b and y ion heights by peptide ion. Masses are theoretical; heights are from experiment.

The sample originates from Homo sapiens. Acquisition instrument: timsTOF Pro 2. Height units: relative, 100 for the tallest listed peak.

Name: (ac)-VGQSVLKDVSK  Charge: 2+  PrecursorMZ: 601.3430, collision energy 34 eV
414.198[15] <b4>; 513.267[9] <b5>; 576.335[100] <y5>; 689.419[70] <y6>; 754.446[8] <b7>; 788.488[64] <y7>; 1060.600[39] <y10>

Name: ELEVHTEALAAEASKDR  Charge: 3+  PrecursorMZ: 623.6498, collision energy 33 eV
288.659[80] <y5 2+>; 353.180[44] <y6 2+>; 355.179[38] <b6 2+>; 372.177[58] <b3>; 388.698[22] <y7 2+>; 418.241[22] <y3>; 419.701[18] <b7 2+>; 424.217[79] <y8 2+>; 480.759[57] <y9 2+>; 505.273[40] <y4>
576.310[29] <y5>; 608.304[33] <b5>; 631.323[46] <y12 2+>; 699.852[36] <y13 2+>; 705.353[39] <y6>; 709.352[8] <b6>; 749.386[33] <y14 2+>; 776.390[100] <y7>; 813.908[15] <y15 2+>; 838.394[10] <b7>
847.427[8] <y8>; 909.431[42] <b8>; 960.511[22] <y9>; 1022.515[22] <b9>; 1031.548[9] <y10>; 1093.552[20] <b10>; 1160.591[22] <y11>; 1164.589[9] <b11>; 1261.638[25] <y12>

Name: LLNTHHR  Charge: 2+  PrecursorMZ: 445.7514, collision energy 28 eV
312.178[96] <y2>; 449.237[100] <y3>; 550.284[71] <y4>; 664.327[86] <y5>; 777.411[100] <y6>

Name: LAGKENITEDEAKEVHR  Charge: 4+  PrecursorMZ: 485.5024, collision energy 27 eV
334.696[100] <y5 2+>; 370.214[45] <y6 2+>; 411.246[8] <y3>; 492.249[41] <y8 2+>; 540.289[24] <y4>; 556.770[38] <y9 2+>; 607.294[19] <y10 2+>; 613.330[25] <b6>; 668.384[10] <y5>; 720.857[18] <y12 2+>
739.421[36] <y6>; 983.490[8] <y8>; 1213.581[32] <y10>

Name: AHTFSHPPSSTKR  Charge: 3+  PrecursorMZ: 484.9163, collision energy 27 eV
338.193[14] <y6 2+>; 386.719[81] <y7 2+>; 455.249[14] <y8 2+>; 457.219[70] <b4>; 544.251[43] <b5>; 578.326[64] <y5>; 622.823[100] <y11 2+>; 675.378[100] <y6>; 772.431[30] <y7>

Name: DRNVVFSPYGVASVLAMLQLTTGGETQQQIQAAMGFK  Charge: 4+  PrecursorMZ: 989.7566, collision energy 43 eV
294.181[25] <y2>; 482.243[10] <y4>; 553.280[53] <y5>; 617.814[24] <b11 2+>; 624.317[11] <y6>; 625.322[26] <y11 2+>; 653.333[63] <b12 2+>; 696.849[100] <b13 2+>; 731.383[24] <b6>; 752.376[11] <y7>
797.388[42] <y15 2+>; 818.416[56] <b7>; 838.444[21] <b16 2+>; 865.460[24] <y8>; 1081.077[47] <b20 2+>; 1121.577[23] <y10>; 1135.553[27] <b10>; 1234.621[33] <b11>; 1536.748[61] <y14>

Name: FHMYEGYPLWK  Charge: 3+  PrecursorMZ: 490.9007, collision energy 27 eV
285.135[30] <b2>; 333.192[13] <y2>; 416.175[30] <b3>; 446.276[100] <y3>; 543.329[63] <y4>; 579.238[18] <b4>; 765.302[13] <b6>

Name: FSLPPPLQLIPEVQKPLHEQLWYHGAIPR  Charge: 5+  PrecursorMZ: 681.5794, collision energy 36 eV
235.108[93] <b2>; 257.161[49] <y5 2+>; 325.690[62] <y6 2+>; 348.192[38] <b3>; 407.222[71] <y7 2+>; 445.245[16] <b4>; 456.293[90] <y4>; 513.314[72] <y5>; 542.297[40] <b5>; 556.804[27] <y9 2+>
620.833[66] <y10 2+>; 639.350[29] <b6>; 650.373[100] <y6>; 685.354[67] <y11 2+>; 752.434[54] <b7>; 753.884[41] <y12 2+>; 813.437[33] <y7>; 858.952[39] <y14 2+>; 880.493[72] <b8>; 993.577[52] <b9>
999.516[33] <y8>; 1101.084[33] <y18 2+>; 1112.600[39] <y9>; 1149.611[27] <y19 2+>; 1506.760[12] <y12>

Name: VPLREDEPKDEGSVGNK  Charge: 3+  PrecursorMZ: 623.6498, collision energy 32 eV
318.177[45] <y3>; 417.246[72] <y4>; 466.314[13] <b4>; 467.235[53] <y9 2+>; 504.278[44] <y5>; 515.762[77] <y10 2+>; 532.790[66] <b9 2+>; 561.299[34] <y6>; 580.283[94] <y11 2+>; 590.304[79] <b10 2+>
595.356[12] <b5>; 637.797[45] <y12 2+>; 683.336[87] <b12 2+>; 690.342[41] <y7>; 710.383[99] <b6>; 726.852[84] <b13 2+>; 780.368[12] <y14 2+>; 805.369[100] <y8>; 836.910[29] <y15 2+>; 839.426[56] <b7>
861.918[57] <b16 2+>; 933.464[44] <y9>; 1030.516[26] <y10>; 1064.573[31] <b9>; 1159.559[27] <y11>; 1452.697[48] <b13>

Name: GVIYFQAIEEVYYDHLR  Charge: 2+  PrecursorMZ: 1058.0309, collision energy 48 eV
288.203[29] <y2>; 425.262[11] <y3>; 433.245[48] <b4>; 540.289[83] <y4>; 580.313[73] <b5>; 703.352[100] <y5>; 708.372[31] <b6>; 779.409[11] <b7>; 866.416[47] <y6>; 892.493[64] <b8>
965.484[13] <y7>; 1094.526[70] <y8>; 1150.578[58] <b10>; 1223.569[12] <y9>; 1336.653[29] <y10>; 1407.690[24] <y11>; 1412.710[27] <b12>; 1535.749[14] <y12>; 1682.817[37] <y13>